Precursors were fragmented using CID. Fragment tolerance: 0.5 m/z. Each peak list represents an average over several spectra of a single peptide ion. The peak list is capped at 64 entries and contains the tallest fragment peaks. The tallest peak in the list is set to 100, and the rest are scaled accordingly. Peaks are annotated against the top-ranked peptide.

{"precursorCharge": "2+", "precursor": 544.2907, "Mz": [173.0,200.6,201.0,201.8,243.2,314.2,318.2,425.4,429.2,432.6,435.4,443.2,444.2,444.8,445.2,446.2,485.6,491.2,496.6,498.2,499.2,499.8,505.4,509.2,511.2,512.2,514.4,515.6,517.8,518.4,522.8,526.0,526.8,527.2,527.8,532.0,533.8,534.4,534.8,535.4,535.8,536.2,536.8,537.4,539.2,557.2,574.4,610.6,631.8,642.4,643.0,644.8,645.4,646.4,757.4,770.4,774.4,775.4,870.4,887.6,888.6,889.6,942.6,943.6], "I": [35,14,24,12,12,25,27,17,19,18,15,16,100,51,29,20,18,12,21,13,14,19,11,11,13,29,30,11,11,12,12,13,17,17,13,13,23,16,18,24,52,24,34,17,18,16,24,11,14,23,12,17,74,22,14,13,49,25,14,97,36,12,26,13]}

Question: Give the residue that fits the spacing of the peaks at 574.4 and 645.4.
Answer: Observed 71.0, residue mass 71.0, matched to alanine (A).

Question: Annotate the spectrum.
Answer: 318.2 y3, 574.4 y5, 645.4 y6, 774.4 y7, 887.6 y8, 444.2 y8^2+, 201.0 b2, 314.2 b3, 443.2 b4, 514.4 b5, 642.4 b6, 770.4 b7, 243.2 y2-H2O, 429.2 y4-NH3, 757.4 y7-NH3, 425.4 b4-H2O, 173.0 a2, 535.4 p-H2O^2+, 515.6 b5 13C, 646.4 y6 13C, 775.4 y7 13C, 888.6 y8 13C

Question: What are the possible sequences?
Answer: TVLEAQQGNK
Estimated confidence: 99%

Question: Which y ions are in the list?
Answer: y3, y5, y6, y7 and y8.

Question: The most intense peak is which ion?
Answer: Ion y8^2+ is the peak at m/z 444.2: the last 8 residues (LEAQQGNK), charge 2+.

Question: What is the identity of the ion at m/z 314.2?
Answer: At m/z 314.2 the ion is b3, which denotes the first 3 residues (TVL), charge 1+.

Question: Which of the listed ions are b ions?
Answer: b2, b3, b4, b5, b6 and b7.